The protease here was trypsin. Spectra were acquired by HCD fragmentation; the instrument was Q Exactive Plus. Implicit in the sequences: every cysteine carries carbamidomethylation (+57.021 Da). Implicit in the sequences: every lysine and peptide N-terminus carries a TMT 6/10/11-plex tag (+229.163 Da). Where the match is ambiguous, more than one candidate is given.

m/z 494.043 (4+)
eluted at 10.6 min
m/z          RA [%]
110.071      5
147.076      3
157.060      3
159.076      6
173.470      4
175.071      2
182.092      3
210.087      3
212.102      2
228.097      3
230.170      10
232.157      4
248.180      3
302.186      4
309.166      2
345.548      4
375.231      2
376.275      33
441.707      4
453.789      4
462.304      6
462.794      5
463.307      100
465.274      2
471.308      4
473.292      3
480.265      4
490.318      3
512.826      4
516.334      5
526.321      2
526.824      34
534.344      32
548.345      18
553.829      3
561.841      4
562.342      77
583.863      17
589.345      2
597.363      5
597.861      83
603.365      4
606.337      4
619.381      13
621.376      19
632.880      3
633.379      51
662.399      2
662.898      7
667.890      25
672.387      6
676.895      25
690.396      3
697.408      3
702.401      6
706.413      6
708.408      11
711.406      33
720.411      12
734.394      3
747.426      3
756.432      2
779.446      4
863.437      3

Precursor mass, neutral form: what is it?
Taking the proton mass 1.00728 off the m/z and then multiplying by 4 gives 1972.143 Da.

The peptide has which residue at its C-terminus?
Lysine, i.e. K.

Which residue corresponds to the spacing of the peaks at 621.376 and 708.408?
It works out to 87.032, which fits serine (S) (residue mass 87.032).

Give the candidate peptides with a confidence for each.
{"AVVRPATQAAASSASK": 0.99}

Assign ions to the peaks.
376.275 (y1) | 463.307 (y2) | 232.157 (y2(2+)) | 534.344 (y3) | 621.376 (y4) | 708.408 (y5) | 779.446 (y6) | 462.794 (b7(2+)) | 526.824 (b8(2+)) | 562.342 (b9(2+)) | 597.861 (b10(2+)) | 633.379 (b11(2+)) | 676.895 (b12(2+)) | 720.411 (b13(2+)) | 516.334 (y3-H2O) | 603.365 (y4-H2O) | 302.186 (y4-H2O(2+)) | 690.396 (y5-H2O) | 453.789 (b7-H2O(2+)) | 553.829 (b9-NH3(2+)) | 589.345 (b10-NH3(2+)) | 667.890 (b12-H2O(2+)) | 711.406 (b13-H2O(2+)) | 147.076 (int(SS-CO)) | 157.060 (int(SS-H2O)) | 159.076 (int(AS)) | 175.071 (int(SS)) | 230.170 (cleaved tag)

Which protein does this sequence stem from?
NADH-ubiquinone oxidoreductase-like protein (CTHT_0029890, G0S8H4, Chaetomium thermophilum), residues 9 to 24.

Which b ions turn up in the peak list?
b7, b8, b9, b10, b11, b12 and b13.

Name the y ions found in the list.
y1, y2, y3, y4, y5 and y6.